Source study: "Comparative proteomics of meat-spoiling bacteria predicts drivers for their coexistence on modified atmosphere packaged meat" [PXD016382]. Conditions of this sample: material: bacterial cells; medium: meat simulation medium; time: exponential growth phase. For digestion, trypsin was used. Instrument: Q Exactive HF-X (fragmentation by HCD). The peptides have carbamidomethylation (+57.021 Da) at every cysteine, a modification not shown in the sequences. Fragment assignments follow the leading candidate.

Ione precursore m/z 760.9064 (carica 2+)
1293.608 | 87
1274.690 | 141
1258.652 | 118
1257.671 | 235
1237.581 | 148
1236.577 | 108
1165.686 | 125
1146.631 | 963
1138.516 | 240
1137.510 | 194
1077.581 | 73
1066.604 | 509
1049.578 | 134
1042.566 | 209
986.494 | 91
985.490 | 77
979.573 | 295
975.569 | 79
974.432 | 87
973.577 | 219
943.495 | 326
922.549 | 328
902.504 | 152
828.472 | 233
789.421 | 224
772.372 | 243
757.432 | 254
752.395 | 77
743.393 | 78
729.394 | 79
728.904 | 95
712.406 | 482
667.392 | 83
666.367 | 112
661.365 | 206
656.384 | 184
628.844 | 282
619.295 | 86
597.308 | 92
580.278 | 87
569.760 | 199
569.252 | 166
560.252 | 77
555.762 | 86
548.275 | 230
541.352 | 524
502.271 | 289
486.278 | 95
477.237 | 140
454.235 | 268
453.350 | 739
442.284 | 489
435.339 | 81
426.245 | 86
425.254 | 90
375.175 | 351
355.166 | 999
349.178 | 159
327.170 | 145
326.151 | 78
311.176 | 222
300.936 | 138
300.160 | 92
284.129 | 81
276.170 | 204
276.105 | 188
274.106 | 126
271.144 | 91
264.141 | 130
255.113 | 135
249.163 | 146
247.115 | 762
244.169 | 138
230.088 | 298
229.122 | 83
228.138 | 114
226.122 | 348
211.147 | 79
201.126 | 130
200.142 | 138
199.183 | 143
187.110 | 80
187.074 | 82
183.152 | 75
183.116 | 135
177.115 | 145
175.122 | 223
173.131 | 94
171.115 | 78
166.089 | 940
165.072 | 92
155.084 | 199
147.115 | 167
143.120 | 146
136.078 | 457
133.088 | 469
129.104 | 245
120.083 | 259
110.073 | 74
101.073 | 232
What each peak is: 147.115: y1, 349.178: y3, 477.237: y4, 548.275: y5, 661.365: y6, 789.421: y7, 902.504: y8, 1049.578: y9, 1146.631: y10, 1274.690: y11, 247.115: b2, 375.175: b3, 619.295: b5, 129.104: y1-H2O, 1257.671: y11-NH3, 628.844: y11-H2O++, 183.116: b2-CH4SO, 311.176: b3-CH4SO, 728.904: prec-CH4SO++, 752.395: prec-NH3++, 486.278: QPFL internal, 101.073: immonium Q, 120.083: immonium F
Top hit: VM[Oxidation]QPFLQLAQSDK 99%
Modifications: oxidation on M2
Precursor mass error: +18.3 ppm
Explained intensity: 26%
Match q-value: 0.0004
Precursor neutral mass: 1519.798 Da